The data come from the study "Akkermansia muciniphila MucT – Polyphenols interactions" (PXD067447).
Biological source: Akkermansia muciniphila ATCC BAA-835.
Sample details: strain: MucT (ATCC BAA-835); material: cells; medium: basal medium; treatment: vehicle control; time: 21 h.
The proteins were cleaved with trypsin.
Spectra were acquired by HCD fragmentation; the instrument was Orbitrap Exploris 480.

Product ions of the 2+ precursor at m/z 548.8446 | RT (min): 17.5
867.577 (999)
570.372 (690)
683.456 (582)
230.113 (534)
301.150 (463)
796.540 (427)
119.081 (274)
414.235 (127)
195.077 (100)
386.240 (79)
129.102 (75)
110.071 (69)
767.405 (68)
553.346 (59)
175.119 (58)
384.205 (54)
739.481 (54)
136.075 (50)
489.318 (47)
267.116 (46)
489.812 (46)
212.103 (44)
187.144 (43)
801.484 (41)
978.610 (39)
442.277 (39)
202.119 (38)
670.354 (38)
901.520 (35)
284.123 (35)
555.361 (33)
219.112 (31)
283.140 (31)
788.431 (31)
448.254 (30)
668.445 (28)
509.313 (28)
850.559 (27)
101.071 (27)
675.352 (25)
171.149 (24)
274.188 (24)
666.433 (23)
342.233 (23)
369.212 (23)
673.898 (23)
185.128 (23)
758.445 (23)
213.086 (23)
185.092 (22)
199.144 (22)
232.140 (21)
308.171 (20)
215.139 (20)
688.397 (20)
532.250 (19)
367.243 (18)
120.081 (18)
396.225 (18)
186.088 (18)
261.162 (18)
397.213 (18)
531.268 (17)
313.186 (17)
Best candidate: TQAILPLRGK [high]
Calculated monoisotopic mass: 1095.6764 Da
Matched intensity: 74%
Backbone bonds with an ion: 4 of 9
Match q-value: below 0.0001
Protein: DNA gyrase subunit B (gyrB, B2URM5)
Protein's organism: Akkermansia muciniphila
Neutral mass: 1095.675 Da
Stretches of unproven order: T1-Q2, P6-K10
Interpreted peaks:
immonium Q 101.071
y1-H2O 129.102
internal AI 185.128
a2 202.119
b2-H2O 212.103
b2-NH3 213.086
b2 230.113
b3-H2O 283.140
b3-NH3 284.123
b3 301.150
internal QAI 313.186
y6²⁺ 342.233
internal PLR 367.243
a4 386.240
b4-H2O 396.225
b4 414.235
y9-NH3²⁺ 489.812
b5-H2O 509.313
y5-NH3 553.346
y5 570.372
y6-NH3 666.433
y6 683.456
y7 796.540
y8 867.577
y9-NH3 978.610